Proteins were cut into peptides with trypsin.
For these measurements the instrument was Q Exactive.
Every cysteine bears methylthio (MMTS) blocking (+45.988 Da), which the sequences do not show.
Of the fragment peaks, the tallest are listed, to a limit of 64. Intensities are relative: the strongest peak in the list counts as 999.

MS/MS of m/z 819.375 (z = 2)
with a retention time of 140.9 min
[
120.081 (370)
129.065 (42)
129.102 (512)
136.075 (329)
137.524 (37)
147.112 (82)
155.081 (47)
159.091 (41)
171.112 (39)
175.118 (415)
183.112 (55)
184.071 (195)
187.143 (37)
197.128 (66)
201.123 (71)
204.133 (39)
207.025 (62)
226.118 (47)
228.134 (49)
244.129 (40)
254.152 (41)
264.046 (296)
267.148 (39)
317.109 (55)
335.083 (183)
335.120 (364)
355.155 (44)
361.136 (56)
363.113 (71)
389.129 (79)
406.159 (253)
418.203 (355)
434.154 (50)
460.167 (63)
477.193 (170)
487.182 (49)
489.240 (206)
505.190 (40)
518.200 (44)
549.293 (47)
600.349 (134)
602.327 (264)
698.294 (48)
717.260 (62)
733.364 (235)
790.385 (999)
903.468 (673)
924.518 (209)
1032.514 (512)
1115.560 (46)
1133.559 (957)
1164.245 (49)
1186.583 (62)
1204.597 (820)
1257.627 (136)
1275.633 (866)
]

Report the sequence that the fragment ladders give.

The 2+ precursor at m/z 819.375 corresponds to a neutral mass of 1636.735 Da.

y series, read from the C-terminus, starting from water plus a proton (19.018):
y1 175.118: +156.100 = R
y(n) 418.203: +243.085 = tentatively D + Q, or E + N, or G + W, order unknown
y(n) 489.240: +71.037 = A
y(n) 602.327: +113.087 = L/I
y(n) 733.364: +131.037 = M
y(n) 790.385: +57.021 = G
y(n) 903.468: +113.083 = L/I
y(n) 1032.514: +129.046 = E
y(n) 1133.559: +101.045 = T
y(n) 1204.597: +71.038 = A
y(n) 1275.633: +71.036 = A
Mass difference, last y ion to MH+: 362.11 = unidentified residues

The b series goes from the N-terminus, and its starting value is a proton (1.007):
b2 207.025: +206.018 = tentatively C(+45.99) + G, order unknown
b3 264.046: +57.021 = G
b4 363.113: +99.067 = V
b5 434.154: +71.041 = A
b6 505.190: +71.036 = A

That gives (206.018 Da)GVAATELGMLA(243.085 Da)R; these steps do not settle the rest. Leu and Ile weigh the same, so both are written L.

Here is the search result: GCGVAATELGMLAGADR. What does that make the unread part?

GC[Methylthio] weighs 206.018, for the gap of 206.018.
GAD weighs 243.086, for the gap of 243.085.
The whole peptide comes to 1636.737 Da, against 1636.735 measured.

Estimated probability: 99%
Peak identities:
- int(AG), 129.07
- int(VA), 171.11
- y_1, 175.12
- b_2, 207.03
- int(AAT-18), 226.12
- int(GVA), 228.13
- int(AAT), 244.13
- b_3, 264.05
- a_4, 335.12
- b_4, 363.11
- a_5, 406.16
- y_4, 418.20
- b_5, 434.15
- a_6, 477.19
- b_6-18, 487.18
- y_5, 489.24
- b_6, 505.19
- y_6, 602.33
- b_8-18, 717.26
- y_7, 733.36
- y_8, 790.39
- y_9, 903.47
- y_10, 1032.51
- y_11-18, 1115.56
- y_11, 1133.56
- y_12-18, 1186.58
- y_12, 1204.60
- y_13-18, 1257.63
- y_13, 1275.63